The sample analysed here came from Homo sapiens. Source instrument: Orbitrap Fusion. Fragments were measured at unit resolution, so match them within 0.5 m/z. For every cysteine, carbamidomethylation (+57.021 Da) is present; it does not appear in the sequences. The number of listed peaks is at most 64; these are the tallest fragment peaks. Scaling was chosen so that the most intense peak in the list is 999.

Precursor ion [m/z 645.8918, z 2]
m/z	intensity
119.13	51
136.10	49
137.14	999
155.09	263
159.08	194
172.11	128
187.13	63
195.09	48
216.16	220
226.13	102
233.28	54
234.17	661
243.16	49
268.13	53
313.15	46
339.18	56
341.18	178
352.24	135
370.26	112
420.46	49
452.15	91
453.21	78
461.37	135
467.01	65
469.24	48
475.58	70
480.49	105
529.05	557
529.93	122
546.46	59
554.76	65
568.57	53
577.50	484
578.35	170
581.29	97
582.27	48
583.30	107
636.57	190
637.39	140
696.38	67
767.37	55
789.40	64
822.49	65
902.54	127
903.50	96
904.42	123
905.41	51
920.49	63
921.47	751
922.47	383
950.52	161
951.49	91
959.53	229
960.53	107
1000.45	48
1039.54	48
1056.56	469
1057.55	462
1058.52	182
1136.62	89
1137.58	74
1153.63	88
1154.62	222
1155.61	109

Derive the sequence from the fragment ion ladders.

For precursor m/z 645.8918 and charge 2+: neutral mass 1289.769 Da.

y series, read from the C-terminus, starting from water plus a proton (19.018):
y? 155.09: +136.07 = a gap that this step does not resolve
y? 341.18: +186.09 = W
y? 469.24: +128.06 = K/Q
y? 583.30: +114.06 = N
y? 696.38: +113.08 = L/I
y? 921.47: +225.09 = a gap (could be K/Q + P, in either order)
y? 1057.55: +136.08 = a gap that this step does not resolve
y? 1154.62: +97.07 = P
Beyond the last y ion, up to the whole peptide (MH+): 136.16 = a gap that this step does not resolve

Here is the b series, read from the N-terminus and starting from a proton (1.007):
b? 234.17: +233.16 = a gap that this step does not resolve
b? 370.26: +136.09 = a gap that this step does not resolve
b? 822.49: +452.23 = a gap that this step does not resolve
b? 950.52: +128.03 = K/Q
b? 1136.62: +186.10 = W
Step from the last b ion to MH+ less water: 136.15 = a gap that this step does not resolve

That gives [136.16]P[136.09][225.09]LN(K/Q)W[136.07]; these steps do not settle the rest. Read L as L or I.

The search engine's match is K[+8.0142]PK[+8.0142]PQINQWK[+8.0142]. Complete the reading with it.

K[+8.0142] weighs 136.109, for the gap of 136.16.
K[+8.0142] weighs 136.109, for the gap of 136.09.
PQ weighs 225.111, for the gap of 225.09.
K[+8.0142] weighs 136.109, for the gap of 136.07.
Its calculated mass is 1289.767 Da, and the precursor gives 1289.769.

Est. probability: 0.99
Peaks accounted for: 137.14 y1-H2O+; 921.47 y7+; 234.17 b2+; 529.05 y8++; 1057.55 y8+; 922.47 y7+ iso1; 155.09 y1+; 1154.62 y9+; 216.16 b2-H2O+; 159.08 immonium W; 1058.52 y8+ iso1; 341.18 y2+; 950.52 b8+; 352.24 b3-H2O+; 461.37 y7++; 904.42 y7-NH3+; 370.26 b3+; 1155.61 y9+ iso1; 583.30 y4+; 951.49 b8+ iso1; 1136.62 b9+; 696.38 y5+; 822.49 b7+; 905.41 y7-NH3+ iso1; 469.24 y3+; 1039.54 y8-H2O+